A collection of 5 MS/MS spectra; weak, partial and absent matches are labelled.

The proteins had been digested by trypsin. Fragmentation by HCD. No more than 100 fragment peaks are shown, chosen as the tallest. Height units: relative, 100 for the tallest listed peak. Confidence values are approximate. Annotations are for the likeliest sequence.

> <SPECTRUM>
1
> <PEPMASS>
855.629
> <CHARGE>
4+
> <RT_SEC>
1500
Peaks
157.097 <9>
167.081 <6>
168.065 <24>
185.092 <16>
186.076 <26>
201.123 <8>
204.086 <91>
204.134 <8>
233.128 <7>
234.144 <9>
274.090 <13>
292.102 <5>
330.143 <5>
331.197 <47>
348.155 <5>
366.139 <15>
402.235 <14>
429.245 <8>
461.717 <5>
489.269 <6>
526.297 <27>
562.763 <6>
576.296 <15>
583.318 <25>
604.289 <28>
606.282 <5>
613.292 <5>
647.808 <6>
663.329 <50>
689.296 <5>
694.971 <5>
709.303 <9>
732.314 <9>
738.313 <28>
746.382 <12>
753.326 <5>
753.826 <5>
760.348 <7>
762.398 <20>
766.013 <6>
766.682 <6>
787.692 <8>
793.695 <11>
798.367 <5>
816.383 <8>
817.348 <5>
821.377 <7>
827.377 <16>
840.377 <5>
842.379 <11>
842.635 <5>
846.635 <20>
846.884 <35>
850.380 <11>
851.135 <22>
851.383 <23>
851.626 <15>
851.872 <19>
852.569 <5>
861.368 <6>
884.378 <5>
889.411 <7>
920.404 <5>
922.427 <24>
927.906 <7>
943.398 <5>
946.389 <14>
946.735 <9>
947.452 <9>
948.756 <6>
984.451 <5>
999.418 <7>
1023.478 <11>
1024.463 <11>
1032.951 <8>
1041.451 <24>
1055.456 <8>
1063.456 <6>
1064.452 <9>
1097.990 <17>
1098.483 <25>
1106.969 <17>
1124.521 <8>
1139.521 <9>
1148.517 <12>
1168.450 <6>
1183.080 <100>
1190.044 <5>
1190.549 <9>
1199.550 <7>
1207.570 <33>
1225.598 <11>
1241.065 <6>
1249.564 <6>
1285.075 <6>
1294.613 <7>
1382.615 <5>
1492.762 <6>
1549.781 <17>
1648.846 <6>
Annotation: 204.134 y2, 429.245 y4, 526.297 y5, 583.318 y6, 746.382 y7, 947.452 y9, 1207.570 y11, 604.289 y11^2, 1294.613 y12, 647.808 y12^2, 850.380 y15^2, 185.092 b2, 348.155 b3, 1064.452 b10, 689.296 b13^2, 753.326 b14^2, 817.348 b15^2, 999.418 b18^2, 1063.456 b19^2, 1106.969 b20^2, 1190.549 y11-NH3, 760.348 y14-NH3^2, 167.081 b2-H2O, 330.143 b3-H2O, 851.872 b16-H2O^2, 157.097 a2, 851.135 precursor-H2O^4, 851.383 precursor-NH3^4, 753.826 b14^2+i, 851.626 precursor-NH3^4+i
Best candidate: PSYGSGYQSHQGQQQSYNQSPYSNYGPPQGK (prob. 0.90)
Theoretical neutral mass: 3418.4875 Da; Cleavages seen: 16 of 30
Likely interfering peptide: EVTSAHTAEETTGNNHSSLDLTTTC[Carbamidomethyl]VSSSAPSK (4+), giving 234.144 y2, 331.197 y3, 402.235 y4, 489.269 y5, 576.296 y6, 663.329 y7, 762.398 y8, 922.427 y9, 1023.478 y10, 1055.456 b10, 1124.521 y11

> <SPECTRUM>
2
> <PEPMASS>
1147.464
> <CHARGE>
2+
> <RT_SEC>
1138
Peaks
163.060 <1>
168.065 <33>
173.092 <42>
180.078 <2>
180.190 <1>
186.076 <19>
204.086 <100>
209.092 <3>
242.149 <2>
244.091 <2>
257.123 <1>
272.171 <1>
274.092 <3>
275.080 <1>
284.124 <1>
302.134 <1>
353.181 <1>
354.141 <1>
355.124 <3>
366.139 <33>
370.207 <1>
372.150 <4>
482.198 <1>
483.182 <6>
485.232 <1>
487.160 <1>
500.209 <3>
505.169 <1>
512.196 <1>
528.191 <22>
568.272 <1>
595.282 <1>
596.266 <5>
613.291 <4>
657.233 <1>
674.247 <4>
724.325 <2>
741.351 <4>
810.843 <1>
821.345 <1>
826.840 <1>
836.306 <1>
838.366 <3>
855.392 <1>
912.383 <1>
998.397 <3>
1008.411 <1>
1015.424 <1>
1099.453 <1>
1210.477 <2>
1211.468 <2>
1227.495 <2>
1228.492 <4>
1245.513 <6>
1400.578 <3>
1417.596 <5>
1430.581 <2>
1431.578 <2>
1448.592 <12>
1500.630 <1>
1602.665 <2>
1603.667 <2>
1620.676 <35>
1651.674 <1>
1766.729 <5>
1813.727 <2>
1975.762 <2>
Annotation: 568.272 y4, 912.383 y7, 1603.667 y15, 1008.411 y8-H2O, 1975.762 y19-H2O, 674.247 b6-NH3
Best candidate: NWDAGFGM[Oxidation]AGASSNPC[Carbamidomethyl]SETYR (prob. 0.60)

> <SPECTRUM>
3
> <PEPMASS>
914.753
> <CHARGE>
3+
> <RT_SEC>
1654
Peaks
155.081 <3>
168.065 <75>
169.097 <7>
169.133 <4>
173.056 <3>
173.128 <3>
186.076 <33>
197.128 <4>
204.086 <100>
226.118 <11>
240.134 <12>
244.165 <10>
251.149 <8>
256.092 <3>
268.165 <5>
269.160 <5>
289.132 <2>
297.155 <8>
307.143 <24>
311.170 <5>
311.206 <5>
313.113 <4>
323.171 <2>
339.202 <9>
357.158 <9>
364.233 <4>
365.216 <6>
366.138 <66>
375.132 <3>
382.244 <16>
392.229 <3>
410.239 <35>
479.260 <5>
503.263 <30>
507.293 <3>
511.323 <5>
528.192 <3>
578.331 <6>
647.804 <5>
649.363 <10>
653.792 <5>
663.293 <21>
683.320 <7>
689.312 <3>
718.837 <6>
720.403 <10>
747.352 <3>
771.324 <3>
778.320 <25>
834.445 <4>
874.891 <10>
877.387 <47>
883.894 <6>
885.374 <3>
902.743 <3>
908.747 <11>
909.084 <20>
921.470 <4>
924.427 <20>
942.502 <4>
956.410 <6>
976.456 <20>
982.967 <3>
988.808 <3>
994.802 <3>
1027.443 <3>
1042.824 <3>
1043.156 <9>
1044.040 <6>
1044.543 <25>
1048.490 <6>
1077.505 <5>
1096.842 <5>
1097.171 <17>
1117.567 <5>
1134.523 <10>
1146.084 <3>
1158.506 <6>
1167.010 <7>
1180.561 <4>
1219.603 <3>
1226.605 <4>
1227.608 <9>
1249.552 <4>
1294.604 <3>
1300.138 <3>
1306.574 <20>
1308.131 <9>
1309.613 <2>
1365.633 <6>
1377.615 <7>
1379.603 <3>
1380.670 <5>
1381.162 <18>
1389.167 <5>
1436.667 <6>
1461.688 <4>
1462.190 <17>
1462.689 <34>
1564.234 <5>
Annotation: 976.456 y8, 1306.574 y11, 653.792 y11^2, 1377.615 y12, 689.312 y12^2, 1365.633 b13, 683.320 b13^2, 1436.667 b14, 718.837 b14^2, 883.894 b17^2, 1134.523 b11-NH3, 874.891 b17-H2O^2, 908.747 precursor-H2O^3, 909.084 precursor-NH3^3
Best candidate: FDGRLGFPGGFVDAQDSC[Carbamidomethyl]LEDGLNR (prob. 0.60)

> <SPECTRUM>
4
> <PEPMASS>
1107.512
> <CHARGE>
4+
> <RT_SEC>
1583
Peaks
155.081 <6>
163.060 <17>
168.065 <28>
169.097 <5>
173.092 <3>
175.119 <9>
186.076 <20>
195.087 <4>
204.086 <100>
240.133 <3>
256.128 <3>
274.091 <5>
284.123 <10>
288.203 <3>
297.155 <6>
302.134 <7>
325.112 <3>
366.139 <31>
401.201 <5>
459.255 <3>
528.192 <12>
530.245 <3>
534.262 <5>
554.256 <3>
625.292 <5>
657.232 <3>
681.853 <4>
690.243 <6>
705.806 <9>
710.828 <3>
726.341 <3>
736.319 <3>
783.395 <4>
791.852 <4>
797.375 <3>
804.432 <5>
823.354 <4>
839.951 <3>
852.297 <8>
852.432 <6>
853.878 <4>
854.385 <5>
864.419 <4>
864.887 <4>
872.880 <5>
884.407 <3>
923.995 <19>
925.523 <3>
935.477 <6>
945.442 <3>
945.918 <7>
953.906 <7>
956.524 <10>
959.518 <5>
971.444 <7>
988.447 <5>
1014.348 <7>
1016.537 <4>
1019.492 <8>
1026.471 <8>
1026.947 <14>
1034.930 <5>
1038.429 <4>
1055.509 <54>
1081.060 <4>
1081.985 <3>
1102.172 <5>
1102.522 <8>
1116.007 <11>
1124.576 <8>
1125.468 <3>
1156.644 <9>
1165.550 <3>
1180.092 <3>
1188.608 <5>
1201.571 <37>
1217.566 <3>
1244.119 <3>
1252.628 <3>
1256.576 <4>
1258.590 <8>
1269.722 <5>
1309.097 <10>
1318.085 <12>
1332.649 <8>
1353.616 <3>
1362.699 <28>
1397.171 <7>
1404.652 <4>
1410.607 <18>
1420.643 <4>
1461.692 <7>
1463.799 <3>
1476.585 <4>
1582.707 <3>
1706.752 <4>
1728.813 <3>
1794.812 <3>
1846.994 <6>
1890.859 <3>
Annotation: 175.119 y1, 288.203 y2, 1258.590 y9, 1706.752 y13, 1890.859 y15, 1019.492 y16^2, 1353.616 y22^2, 1404.652 y34^3, 1124.576 b9, 1026.471 b17^2, 797.375 b20^3, 1309.097 b22-NH3^2
Best candidate: QSQELRVWPGYDYVGWSNHSFPSGYVEM[Oxidation]EFEFDRLR (prob. 0.90)
Theoretical neutral mass: 4426.0178 Da; Cleavages seen: 10 of 35
Likely interfering peptide: ATEVEEC[Carbamidomethyl]QQSENAPAAGSGHLTVGQQQQVLR (3+), giving 173.092 b2, 302.134 b3, 401.201 b4, 530.245 b5, 956.524 y8, 1156.644 y10, 1269.722 y11, 1463.799 y13, 1476.585 b13, 1846.994 y18

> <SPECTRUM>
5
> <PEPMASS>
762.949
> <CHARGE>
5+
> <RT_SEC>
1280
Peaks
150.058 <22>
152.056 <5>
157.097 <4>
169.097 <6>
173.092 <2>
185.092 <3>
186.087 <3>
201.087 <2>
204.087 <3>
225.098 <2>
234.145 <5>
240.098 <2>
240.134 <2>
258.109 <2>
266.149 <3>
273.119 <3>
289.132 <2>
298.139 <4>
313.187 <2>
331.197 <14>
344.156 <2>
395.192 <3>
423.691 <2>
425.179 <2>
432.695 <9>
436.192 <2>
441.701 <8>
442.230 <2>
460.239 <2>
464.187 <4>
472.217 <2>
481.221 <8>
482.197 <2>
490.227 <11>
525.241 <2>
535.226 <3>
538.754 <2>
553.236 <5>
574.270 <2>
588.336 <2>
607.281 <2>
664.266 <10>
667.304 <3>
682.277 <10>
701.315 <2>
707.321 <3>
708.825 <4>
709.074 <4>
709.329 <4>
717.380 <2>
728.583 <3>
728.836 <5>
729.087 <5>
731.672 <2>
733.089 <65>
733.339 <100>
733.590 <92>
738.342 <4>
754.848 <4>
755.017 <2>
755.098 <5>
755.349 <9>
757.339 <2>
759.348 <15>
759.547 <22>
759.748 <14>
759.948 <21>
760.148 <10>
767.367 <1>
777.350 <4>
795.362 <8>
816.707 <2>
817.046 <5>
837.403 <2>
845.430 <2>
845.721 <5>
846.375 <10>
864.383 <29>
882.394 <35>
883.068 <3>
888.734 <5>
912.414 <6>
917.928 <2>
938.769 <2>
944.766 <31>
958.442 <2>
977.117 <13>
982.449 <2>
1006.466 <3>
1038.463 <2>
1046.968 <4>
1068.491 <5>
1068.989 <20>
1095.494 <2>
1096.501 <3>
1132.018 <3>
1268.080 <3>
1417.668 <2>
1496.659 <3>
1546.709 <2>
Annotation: -
Best candidate: unknown